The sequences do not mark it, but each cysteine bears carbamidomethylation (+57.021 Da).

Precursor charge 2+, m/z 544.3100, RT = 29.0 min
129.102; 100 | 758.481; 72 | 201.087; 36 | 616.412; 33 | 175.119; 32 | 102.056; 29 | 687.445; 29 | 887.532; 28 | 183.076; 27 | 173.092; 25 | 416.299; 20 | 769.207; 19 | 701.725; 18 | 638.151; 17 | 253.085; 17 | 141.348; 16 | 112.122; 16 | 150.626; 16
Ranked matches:
1. EAEAASIKIR 99%
Modifications: none
Molecular formula: C46H82N14O16
Theoretical neutral mass: 1086.6033 Da
Precursor error: +2.0 ppm
Backbone bonds with an ion: 6 of 9
Species: Homo sapiens
Residues whose order the peaks leave open: E1-A2, S6-I7, K8-I9
Marked peaks:
| m/z | ion |
|---|---|
| 102.056 | a1 |
| 173.092 | a2 |
| 175.119 | y1 |
| 183.076 | b2-18 |
| 201.087 | b2 |
| 416.299 | y3 |
| 616.412 | y5 |
| 687.445 | y6 |
| 758.481 | y7 |
| 887.532 | y8 |

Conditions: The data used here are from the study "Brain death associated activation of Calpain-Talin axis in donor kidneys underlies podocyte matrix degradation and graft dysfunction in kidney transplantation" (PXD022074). Taxonomy: Homo sapiens. The sample: run type: fraction series; material: kidney cortex biopsy, pooled; fraction: gel slice 07. The digestion used trypsin. Tandem mass spectra were obtained on Q Exactive HF.